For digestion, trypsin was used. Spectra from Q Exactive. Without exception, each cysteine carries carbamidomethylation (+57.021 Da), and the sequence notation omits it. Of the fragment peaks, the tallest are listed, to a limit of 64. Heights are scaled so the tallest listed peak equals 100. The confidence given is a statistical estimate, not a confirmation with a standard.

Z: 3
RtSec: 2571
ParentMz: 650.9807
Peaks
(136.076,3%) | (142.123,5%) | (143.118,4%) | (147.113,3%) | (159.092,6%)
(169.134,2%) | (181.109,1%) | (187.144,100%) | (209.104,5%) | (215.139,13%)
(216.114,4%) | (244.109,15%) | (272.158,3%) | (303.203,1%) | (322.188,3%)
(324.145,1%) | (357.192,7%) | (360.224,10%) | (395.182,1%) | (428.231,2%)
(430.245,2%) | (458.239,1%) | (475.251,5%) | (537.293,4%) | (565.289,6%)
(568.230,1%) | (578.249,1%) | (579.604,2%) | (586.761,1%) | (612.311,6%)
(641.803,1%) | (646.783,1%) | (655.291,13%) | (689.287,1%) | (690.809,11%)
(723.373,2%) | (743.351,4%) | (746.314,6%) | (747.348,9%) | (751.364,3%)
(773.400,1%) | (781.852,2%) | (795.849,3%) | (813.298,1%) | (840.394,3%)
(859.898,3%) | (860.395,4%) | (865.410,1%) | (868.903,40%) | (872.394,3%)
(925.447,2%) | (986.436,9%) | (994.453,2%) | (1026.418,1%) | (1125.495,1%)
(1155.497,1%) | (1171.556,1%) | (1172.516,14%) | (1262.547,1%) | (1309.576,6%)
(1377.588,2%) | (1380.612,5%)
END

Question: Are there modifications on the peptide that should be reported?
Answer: The answer is no.

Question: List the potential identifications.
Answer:
1. TIGWIAHWNEMHDGGVK 0.99

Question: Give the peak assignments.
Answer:
187.144: a2+
868.903: y15++
244.109: GW internal
1172.516: y10+
655.291: y11++
215.139: b2+
690.809: y12++
360.224: y4+
747.348: y13++
986.436: y9+
357.192: IGW internal
1309.576: y11+
159.092: imm. W
612.311: y6+
475.251: y5+
209.104: AH internal
1380.612: y12+
860.395: y15-NH3++
743.351: y7+
216.114: GW-CO internal
840.394: y14++
147.113: y1+
272.158: b3+
322.188: IAH internal
872.394: y8+
859.898: y15-H2O++
428.231: GWIA internal
925.447: y16++
430.245: a4+
579.604: y15+++
324.145: HW internal
586.761: y10++
395.182: AHW internal
181.109: AH-CO internal
303.203: y3+
1155.497: y10-NH3+
578.249: y10-NH3++
458.239: b4+
646.783: y11-NH3++